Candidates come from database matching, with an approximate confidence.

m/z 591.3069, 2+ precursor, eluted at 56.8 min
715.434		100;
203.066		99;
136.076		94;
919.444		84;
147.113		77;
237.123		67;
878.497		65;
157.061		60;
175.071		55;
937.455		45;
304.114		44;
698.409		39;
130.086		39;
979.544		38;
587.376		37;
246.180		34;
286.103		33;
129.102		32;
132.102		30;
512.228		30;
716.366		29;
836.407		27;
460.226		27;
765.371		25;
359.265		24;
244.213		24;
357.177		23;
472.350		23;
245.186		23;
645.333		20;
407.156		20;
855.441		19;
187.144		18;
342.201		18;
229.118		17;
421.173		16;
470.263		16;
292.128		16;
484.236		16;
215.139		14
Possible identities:
#1 SDTYQDLLVK, high
Elemental formula: C52H84N12O19 | Theoretical neutral mass: 1180.5976 Da | Precursor mass error: +1.4 ppm | Intensity explained: 62% | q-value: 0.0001 | From protein: Vacuolar ATP synthase subunit E, putative (EHI_182550, C4LV36) | Protein's organism: Entamoeba histolytica | Order taken from the database: S1-D2
Labelled peaks:
y(1)-H2O	129.102
y(1)-NH3	130.086
immonium Y	136.076
y(1)	147.113
a(2)	175.071
b(2)	203.066
DL internal	229.118
y(2)	246.180
b(3)-H2O	286.103
YQ internal	292.128
b(3)	304.114
DLL internal	342.201
QDL internal	357.177
y(3)	359.265
YQD internal	407.156
QDLL internal	470.263
y(4)	472.350
y(5)	587.376
y(6)-NH3	698.409
y(6)	715.434
y(7)	878.497
y(8)	979.544

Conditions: Species sampled: Entamoeba histolytica HM-1:IMSS. Sample conditions: strain: HM-1:IMSS; material: trophozoites; genotype: empty vector (pEhEx-HA mock); treatment: DSP crosslinking; medium: BIS medium; extract: anti-HA co-immunoprecipitation eluate. Digestion protease: trypsin. Run on Orbitrap Fusion Lumos.